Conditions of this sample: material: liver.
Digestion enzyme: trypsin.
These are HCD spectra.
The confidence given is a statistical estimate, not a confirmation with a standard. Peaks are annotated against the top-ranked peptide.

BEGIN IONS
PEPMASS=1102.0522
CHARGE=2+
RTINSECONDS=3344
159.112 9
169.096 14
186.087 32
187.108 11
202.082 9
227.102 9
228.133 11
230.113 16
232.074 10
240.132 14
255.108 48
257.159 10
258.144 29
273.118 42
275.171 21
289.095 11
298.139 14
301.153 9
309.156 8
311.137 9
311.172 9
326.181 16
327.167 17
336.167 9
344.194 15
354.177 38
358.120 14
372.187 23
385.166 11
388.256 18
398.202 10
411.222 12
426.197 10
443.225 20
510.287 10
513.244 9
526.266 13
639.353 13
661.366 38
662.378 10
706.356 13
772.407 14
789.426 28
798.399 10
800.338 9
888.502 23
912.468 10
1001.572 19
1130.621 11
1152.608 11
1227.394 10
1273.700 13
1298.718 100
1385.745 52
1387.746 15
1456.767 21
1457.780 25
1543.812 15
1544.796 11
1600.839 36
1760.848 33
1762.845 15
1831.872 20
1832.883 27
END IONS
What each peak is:
275.171,y2 +QK
388.256,y3 +L
661.366,y5 +C(+57.02)L
789.426,y6 +Q
888.502,y7 +V
1001.572,y8 +L
1130.621,y9 +E
1298.718,y11 +PA
1385.745,y12 +S
1456.767,y13 +A
1543.812,y14 +S
772.407,y14 2+
1600.839,y15 +G
1760.848,y16 +C(+57.02)
1831.872,y17 +A
186.087,b2 +AN
273.118,b3 +S
372.187,b4 +V
443.225,b5 +A
257.159,y2-H2O
258.144,y2-NH3
255.108,b3-H2O
354.177,b4-H2O
426.197,b5-NH3
800.338,b9-H2O
344.194,a4
159.112,int SV-CO
169.096,int PA
187.108,int SV
202.082,int NS
228.133,int VQ
232.074,int AC(+57.02)
289.095,int QC(+57.02)
298.139,int PAE
301.153,int NSV
327.167,int ASPA
411.222,int PAEL
510.287,int PAELV
1457.780,y13 13C
1832.883,y17 13C
ID: ANSVAC(+57.02)GSASPAELVQC(+57.02)LLQK
Posterior probability: 0.90
Not ruled out: n/a
Chemical formula: C91H155N27O32S2; Mass error: +5.7 ppm; Explained intensity: 77%; Observed mass: 2202.090 Da